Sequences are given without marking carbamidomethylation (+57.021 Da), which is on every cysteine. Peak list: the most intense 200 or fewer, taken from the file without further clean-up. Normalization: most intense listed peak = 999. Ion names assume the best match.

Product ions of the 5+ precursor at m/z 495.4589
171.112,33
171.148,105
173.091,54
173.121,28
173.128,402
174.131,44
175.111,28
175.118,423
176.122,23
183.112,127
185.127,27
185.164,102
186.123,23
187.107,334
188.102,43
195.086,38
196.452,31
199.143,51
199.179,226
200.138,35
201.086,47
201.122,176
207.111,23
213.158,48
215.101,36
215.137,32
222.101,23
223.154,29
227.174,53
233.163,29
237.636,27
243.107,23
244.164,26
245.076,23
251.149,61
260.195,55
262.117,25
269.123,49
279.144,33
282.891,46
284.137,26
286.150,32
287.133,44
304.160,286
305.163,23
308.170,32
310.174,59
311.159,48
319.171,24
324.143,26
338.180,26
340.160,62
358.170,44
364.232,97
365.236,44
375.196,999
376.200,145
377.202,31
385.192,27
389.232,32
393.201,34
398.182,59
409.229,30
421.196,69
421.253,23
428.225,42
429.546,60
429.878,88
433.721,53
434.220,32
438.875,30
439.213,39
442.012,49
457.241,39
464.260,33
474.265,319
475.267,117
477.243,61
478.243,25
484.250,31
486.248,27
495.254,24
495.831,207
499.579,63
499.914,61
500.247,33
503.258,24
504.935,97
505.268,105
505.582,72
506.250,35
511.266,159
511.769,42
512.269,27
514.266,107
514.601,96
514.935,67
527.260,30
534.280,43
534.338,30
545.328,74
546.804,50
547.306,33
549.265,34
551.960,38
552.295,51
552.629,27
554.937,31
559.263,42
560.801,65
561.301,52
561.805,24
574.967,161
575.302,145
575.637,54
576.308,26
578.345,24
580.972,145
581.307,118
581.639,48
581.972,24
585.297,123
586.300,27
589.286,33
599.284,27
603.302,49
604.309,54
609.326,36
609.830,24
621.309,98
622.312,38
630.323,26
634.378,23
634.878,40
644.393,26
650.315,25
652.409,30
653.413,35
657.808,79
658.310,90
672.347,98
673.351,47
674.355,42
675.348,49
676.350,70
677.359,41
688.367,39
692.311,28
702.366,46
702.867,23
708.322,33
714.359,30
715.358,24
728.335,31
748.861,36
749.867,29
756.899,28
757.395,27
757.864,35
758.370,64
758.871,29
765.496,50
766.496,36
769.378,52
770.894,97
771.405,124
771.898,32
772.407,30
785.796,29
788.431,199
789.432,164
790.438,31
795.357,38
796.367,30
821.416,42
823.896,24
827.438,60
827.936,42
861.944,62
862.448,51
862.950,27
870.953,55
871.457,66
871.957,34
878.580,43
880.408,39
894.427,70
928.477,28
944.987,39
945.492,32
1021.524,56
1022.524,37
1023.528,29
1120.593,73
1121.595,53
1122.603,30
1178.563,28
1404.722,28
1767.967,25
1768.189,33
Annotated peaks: 375.196 -> y(3) | 175.118 -> y(1) | 173.128 -> int IS-CO | 187.107 -> int DV-CO | 474.265 -> y(4) | 304.160 -> y(2) | 199.179 -> a(2) | 201.122 -> int IS | 511.266 -> b(9) 2+ | 376.200 -> y(3) isotope | 580.972 -> b(15) 3+ | 183.112 -> int IS-H2O | 585.297 -> y(5)-NH3 | 581.307 -> b(15) 3+ isotope | 475.267 -> y(4) isotope | 514.266 -> b(13) 3+ | 621.309 -> int PWHIS | 770.894 -> b(13) 2+ | 364.232 -> b(3) | 514.601 -> b(13) 3+ isotope | 1120.593 -> b(10) | 421.196 -> int PWH | 514.935 -> b(13) 3+ 2nd isotope | 871.457 -> b(15) 2+ isotope | 560.801 -> b(10) 2+ | 861.944 -> b(15)-H2O 2+ | 251.149 -> int IH | 827.438 -> b(14) 2+ | 1021.524 -> b(9) | 870.953 -> b(15) 2+ | 173.091 -> int AE-CO | 227.174 -> b(2) | 1121.595 -> b(10) isotope | 561.301 -> b(10) 2+ isotope | 862.448 -> b(15)-H2O 2+ isotope | 552.295 -> b(14) 3+ isotope | 581.639 -> b(15) 3+ 2nd isotope | 201.086 -> int AE | 702.366 -> b(12) 2+ | 365.236 -> b(3) isotope | 358.170 -> y(3)-NH3 | 174.131 -> int IS-CO isotope | 287.133 -> y(2)-NH3 | 188.102 -> y(3) 2+ | 534.280 -> int PWHI | 827.936 -> b(14) 2+ isotope | 511.769 -> b(9) 2+ isotope | 457.241 -> y(4)-NH3 | 551.960 -> b(14) 3+ | 622.312 -> int PWHIS isotope | 195.086 -> int HG | 1022.524 -> b(9) isotope | 215.101 -> int DV | 609.326 -> b(11) 2+ | 871.957 -> b(15) 2+ 2nd isotope | 171.112 -> int GL | 308.170 -> int IHG | 389.232 -> b(7) 2+ | 286.150 -> y(2)-H2O | 377.202 -> y(3) 2nd isotope | 1122.603 -> b(10) 2nd isotope | 527.260 -> y(9)-NH3 2+ | 534.338 -> b(5) | 223.154 -> int IH-CO | 1023.528 -> b(9) 2nd isotope | 586.300 -> y(5)-NH3 isotope | 862.950 -> b(15)-H2O 2+ 2nd isotope | 512.269 -> b(9) 2+ 2nd isotope | 552.629 -> b(14) 3+ 2nd isotope | 237.636 -> y(4) 2+ | 338.180 -> int HIS | 324.143 -> int WH | 284.137 -> int PW | 581.972 -> b(15) 3+ 3rd isotope | 609.830 -> b(11) 2+ isotope | 561.805 -> b(10) 2+ 2nd isotope | 702.867 -> b(12) 2+ isotope | 176.122 -> y(1) isotope | 305.163 -> y(2) isotope | 245.076 -> int DE | 421.253 -> b(4)
What it could be:
#1 LIHGLKDEDVPWHISMQVAER 0.99
Mods: none
Chemical formula: C110H173N31O32S
Calculated mass: 2472.2584 Da
Intensity explained: 55%
Taxon: Sparus aurata
Residues whose order the peaks leave open: K6-D7, E8-D9, M16-Q17

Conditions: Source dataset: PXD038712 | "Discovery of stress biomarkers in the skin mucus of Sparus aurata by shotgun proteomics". The sample comes from Sparus aurata. Sample details: material: skin mucus; treatment: hypoxia. Digestion: trypsin. Data acquired on Q Exactive.